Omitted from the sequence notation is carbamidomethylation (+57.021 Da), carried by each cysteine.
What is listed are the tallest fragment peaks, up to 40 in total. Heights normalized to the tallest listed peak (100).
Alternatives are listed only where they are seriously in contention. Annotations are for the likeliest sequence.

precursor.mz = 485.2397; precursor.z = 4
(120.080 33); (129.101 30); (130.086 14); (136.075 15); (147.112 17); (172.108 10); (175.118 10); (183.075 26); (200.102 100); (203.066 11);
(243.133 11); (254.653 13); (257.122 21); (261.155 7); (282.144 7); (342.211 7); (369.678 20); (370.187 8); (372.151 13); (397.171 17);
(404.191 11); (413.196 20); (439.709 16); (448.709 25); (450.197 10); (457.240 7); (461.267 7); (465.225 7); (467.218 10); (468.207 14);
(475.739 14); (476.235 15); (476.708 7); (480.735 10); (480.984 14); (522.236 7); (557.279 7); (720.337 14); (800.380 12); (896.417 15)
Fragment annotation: y1 147.112 | y2 261.155 | y4 461.267 | y7 800.380 | y8(2+) 465.225 | y10(2+) 557.279 | b6(2+) 369.678 | b7(2+) 413.196 | b8 896.417 | b8(2+) 448.709 | b14(3+) 522.236 | y1-H2O 129.101 | y1-NH3 130.086 | b6-H2O 720.337 | b7-H2O(2+) 404.191 | b8-H2O(2+) 439.709 | parent-H2O(4+) 480.735 | parent-NH3(4+) 480.984
Assignment: HREISDSALESDHSINK - firm
Modified residues: none
Calculated monoisotopic mass: 1936.9239 Da
Precursor error: +3.0 ppm
Share of listed intensity explained: 40%
Bond coverage: 9 of 16
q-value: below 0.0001
Protein: Probable UDP-N-acetylglucosamine pyrophosphorylase (C36A4.4, Q18493)
Location: 464-480
Organism: Caenorhabditis elegans
Order not fixed by the main ion series: H1-D6, S11-H13

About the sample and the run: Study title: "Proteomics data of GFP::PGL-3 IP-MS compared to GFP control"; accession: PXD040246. The specimen is from Caenorhabditis elegans. Experimental condition: material: embryos; treatment: heat stress (26 °C); extract: GFP-Trap immunoprecipitation. The proteins underwent trypsin digestion. MS2 spectra: HCD, acquired on Orbitrap Exploris 480.